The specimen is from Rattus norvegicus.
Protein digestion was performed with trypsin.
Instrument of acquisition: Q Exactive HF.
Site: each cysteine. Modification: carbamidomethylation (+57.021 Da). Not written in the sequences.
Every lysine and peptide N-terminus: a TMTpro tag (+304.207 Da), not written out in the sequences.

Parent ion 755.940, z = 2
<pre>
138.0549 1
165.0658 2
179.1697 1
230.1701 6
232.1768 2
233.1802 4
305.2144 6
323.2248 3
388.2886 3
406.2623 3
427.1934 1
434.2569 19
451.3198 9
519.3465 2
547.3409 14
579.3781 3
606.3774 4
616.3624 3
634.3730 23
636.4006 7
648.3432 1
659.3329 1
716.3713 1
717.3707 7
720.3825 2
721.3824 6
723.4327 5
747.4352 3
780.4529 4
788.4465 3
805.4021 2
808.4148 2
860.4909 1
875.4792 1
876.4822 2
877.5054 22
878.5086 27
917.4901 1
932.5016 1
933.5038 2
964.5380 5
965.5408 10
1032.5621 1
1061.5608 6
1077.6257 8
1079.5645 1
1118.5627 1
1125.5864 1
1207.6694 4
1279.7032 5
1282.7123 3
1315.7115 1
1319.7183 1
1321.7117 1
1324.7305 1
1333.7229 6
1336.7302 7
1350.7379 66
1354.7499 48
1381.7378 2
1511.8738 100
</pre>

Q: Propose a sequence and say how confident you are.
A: ELSPGSGQK (confidence 99%)

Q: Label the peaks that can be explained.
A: 451.32 -> y1 | 579.38 -> y2 | 636.40 -> y3 | 723.43 -> y4 | 780.45 -> y5 | 877.51 -> y6 | 964.54 -> y7 | 1077.63 -> y8 | 434.26 -> b1 | 547.34 -> b2 | 634.37 -> b3 | 788.45 -> b5 | 875.48 -> b6 | 932.50 -> b7 | 616.36 -> b3-H2O | 406.26 -> a1 | 519.35 -> a2 | 606.38 -> a3 | 427.19 -> PGSGQ internal | 305.21 -> tag ion

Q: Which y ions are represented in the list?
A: y1, y2, y3, y4, y5, y6, y7 and y8.

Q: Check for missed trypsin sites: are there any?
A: No missed cleavages.

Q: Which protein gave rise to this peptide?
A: Rho GTPase-activating protein 44 (Arhgap44, F1LQX4), residues 596 to 604.